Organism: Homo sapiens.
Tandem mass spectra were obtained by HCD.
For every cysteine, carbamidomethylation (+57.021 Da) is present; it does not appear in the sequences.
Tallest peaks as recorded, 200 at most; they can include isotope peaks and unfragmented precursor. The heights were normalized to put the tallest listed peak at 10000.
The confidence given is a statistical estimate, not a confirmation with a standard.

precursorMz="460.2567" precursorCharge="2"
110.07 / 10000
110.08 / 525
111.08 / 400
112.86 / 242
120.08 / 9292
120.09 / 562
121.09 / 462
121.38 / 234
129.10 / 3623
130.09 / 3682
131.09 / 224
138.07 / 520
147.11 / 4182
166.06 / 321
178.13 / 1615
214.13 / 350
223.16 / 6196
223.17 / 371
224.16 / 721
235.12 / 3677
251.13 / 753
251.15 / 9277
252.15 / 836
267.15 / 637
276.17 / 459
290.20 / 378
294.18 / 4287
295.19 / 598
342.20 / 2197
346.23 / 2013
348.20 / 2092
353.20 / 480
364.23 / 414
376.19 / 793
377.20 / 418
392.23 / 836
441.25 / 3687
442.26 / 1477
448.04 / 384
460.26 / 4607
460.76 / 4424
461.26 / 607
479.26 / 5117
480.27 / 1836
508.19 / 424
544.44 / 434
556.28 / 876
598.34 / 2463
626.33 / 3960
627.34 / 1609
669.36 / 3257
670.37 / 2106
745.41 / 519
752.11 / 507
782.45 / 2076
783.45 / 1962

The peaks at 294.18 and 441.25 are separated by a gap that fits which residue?
Measured gap 147.07 versus residue mass 147.07: a match to phenylalanine (F).

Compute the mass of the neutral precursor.
918.499 Da; that is (m/z − 1.00728) times 2.

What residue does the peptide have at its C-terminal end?
K = lysine.

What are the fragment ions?
147.11 [y1 +K], 294.18 [y2 +F], 441.25 [y3 +F], 556.28 [y4 +D], 669.36 [y5 +L], 782.45 [y6 +L], 251.15 [b2 +HL], 364.23 [b3 +L], 479.26 [b4 +D], 626.33 [b5 +F], 129.10 [y1-H2O], 130.09 [y1-NH3], 276.17 [y2-H2O], 346.23 [b3-H2O], 223.16 [a2], 598.34 [a5], 460.26 [p++], 342.20 [int. LLD], 376.19 [int. LDF], 110.07 [imm H], 120.08 [imm F], 111.08 [imm H iso1], 121.09 [imm F iso1], 131.09 [y1-NH3 iso1], 224.16 [a2 iso1], 252.15 [b2 iso1], 295.19 [y2 iso1], 442.26 [y3 iso1], 460.76 [p++ iso1], 461.26 [p++ iso2], 480.27 [b4 iso1], 627.34 [b5 iso1], 670.37 [y5 iso1], 783.45 [y6 iso1]

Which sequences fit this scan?
HLLDFFK
ID confidence: firm

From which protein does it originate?
Putative neutrophil cytosol factor 1B (NCF1B, A6NI72), residues 114 to 120 (other genes whose proteins hold it: 2).

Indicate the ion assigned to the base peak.
m/z 110.07: imm H, the immonium ion of histidine.

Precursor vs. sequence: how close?
Theoretical m/z 460.2554; mass error +2.7 ppm.

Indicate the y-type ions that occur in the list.
y1, y2, y3, y4, y5 and y6.